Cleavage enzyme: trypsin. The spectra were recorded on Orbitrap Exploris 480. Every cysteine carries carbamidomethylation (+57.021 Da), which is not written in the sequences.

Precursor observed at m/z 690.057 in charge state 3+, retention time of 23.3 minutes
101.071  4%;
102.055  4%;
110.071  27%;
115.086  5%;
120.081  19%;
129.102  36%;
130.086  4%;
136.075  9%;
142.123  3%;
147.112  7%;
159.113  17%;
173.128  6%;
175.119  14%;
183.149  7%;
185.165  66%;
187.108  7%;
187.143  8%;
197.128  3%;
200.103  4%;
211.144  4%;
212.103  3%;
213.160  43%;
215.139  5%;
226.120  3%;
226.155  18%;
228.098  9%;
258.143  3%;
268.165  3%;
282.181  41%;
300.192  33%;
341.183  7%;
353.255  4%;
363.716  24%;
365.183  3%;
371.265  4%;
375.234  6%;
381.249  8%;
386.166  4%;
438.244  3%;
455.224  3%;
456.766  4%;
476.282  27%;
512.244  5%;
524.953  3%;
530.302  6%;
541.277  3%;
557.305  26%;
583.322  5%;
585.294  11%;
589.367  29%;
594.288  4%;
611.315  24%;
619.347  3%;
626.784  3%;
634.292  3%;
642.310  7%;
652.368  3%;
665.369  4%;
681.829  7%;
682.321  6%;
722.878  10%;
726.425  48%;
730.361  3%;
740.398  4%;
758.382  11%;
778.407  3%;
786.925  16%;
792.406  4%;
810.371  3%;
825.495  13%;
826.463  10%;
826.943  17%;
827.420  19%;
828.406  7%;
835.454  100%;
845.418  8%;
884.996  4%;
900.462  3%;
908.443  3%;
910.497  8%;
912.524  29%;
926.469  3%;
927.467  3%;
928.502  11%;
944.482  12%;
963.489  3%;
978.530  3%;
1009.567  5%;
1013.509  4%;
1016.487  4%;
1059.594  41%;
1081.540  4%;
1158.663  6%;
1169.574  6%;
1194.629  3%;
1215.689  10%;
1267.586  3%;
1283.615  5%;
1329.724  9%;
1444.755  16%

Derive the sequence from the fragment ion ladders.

Neutral mass 2067.149 Da (precursor m/z 690.057, 3+).

y series, C-terminal end first, starting from the mass of water plus a proton (19.018):
y1 175.119: +156.101 = R
y3 375.234: +200.115 = possibly L/I + S, or T + V (order not shown)
y4 476.282: +101.048 = T
y5 589.367: +113.085 = L/I
y6 726.425: +137.058 = H
y7 825.495: +99.070 = V
y8 912.524: +87.029 = S
y9 1059.594: +147.070 = F
y10 1158.663: +99.069 = V
y11 1215.689: +57.026 = G
y12 1329.724: +114.035 = N
y13 1444.755: +115.031 = D
From the final y ion to the whole peptide (MH+): 623.40 = an unassigned stretch

Start at 1.007 (a proton) and follow the b series from the N-terminus:
b2 213.160: +212.153 = possibly L/I + V (order not shown)
b3 300.192: +87.032 = S
b(n) 910.497: +610.305 = an unassigned stretch
b(n) 1009.567: +99.070 = V

b 300.192 plus y 1444.755 differs from the neutral mass plus two protons by 324.22 = an unassigned stretch

The steps fix {212.153}S{324.22}DNGVFSVHLT{200.115}R, where a mass stands for residues that they leave open. Leu and Ile weigh the same, so both are written L.

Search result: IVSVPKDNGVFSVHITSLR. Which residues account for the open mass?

IV accounts for the 212.153 gap (calc. 212.152).
VPK accounts for the 324.22 gap (calc. 324.216).
SL accounts for the 200.115 gap (calc. 200.116).
Total: 2067.148 Da calculated, 2067.149 Da from the precursor.

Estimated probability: 0.99
Interpreted peaks:
110.07,Imm-H
120.08,Imm-F
159.11,VS-28 internal
175.12,y1
185.17,a2
187.11,VS internal
187.14,IT-28 internal
197.13,VP internal
213.16,b2
215.14,IT internal
226.16,PK internal
282.18,b3-18
300.19,b3
341.18,PKD internal
363.72,y6^2
375.23,y3
381.25,b4-18
386.17,DNGV internal
455.22,PKDN internal
456.77,y8^2
476.28,y4
512.24,PKDNG internal
530.30,y9^2
589.37,y5
611.32,PKDNGV internal
665.37,y12^2
722.88,y13^2
726.43,y6
740.40,b14^2
778.41,y14-17^2
786.93,y14^2
825.50,y7
826.94,y15-17^2
835.45,y15^2
885.00,y16^2
910.50,b9
912.52,y8
928.50,y17^2
1009.57,b10
1059.59,y9
1158.66,y10
1215.69,y11
1329.72,y12
1444.76,y13